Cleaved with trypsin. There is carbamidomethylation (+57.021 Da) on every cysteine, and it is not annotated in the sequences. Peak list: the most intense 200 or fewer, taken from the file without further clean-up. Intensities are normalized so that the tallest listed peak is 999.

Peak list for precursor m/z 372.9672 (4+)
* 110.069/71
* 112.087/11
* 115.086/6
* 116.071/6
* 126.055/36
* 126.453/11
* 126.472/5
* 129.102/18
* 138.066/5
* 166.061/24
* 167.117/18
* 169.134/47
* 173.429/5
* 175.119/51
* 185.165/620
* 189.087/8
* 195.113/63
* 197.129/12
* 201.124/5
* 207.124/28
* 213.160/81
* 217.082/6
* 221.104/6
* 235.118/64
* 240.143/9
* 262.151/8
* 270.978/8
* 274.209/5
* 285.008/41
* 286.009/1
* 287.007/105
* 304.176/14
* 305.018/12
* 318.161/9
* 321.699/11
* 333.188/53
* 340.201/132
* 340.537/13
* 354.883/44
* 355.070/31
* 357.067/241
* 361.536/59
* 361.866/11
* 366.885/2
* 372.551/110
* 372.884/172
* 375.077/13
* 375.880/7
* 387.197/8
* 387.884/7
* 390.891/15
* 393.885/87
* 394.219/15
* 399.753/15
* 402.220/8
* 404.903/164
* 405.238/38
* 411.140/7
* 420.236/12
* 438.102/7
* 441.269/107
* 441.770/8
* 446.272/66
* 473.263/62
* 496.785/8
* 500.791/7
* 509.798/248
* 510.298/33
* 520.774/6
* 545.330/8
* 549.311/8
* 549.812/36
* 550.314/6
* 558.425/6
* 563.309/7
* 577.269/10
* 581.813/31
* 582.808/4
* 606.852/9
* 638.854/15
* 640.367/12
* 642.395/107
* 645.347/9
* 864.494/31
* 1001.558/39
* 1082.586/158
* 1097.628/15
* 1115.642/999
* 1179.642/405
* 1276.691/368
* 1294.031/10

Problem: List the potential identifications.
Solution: LVPPHM[Oxidation]RPVLASR
Match confidence: 99%

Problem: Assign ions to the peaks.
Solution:
mz,ion
110.069,imm. H
112.087,imm. R-NH3
167.117,PP-CO internal
169.134,VP-CO internal
175.119,y1
185.165,a2
195.113,PP internal
197.129,VP internal
207.124,PH-CO internal
213.160,b2
235.118,PH internal
262.151,y2
321.699,y6++
333.188,y3
361.536,y9+++
393.885,y10+++
394.219,y10+++ M+1
399.753,y7++
441.269,y8-CH4SO++
441.770,y8-CH4SO++ M+1
446.272,y4
473.263,y8++
581.813,y10-NH3++
606.852,y11-CH4SO++
638.854,y11++
642.395,y6
1082.586,y9
1115.642,y10-CH4SO
1179.642,y10
1276.691,y11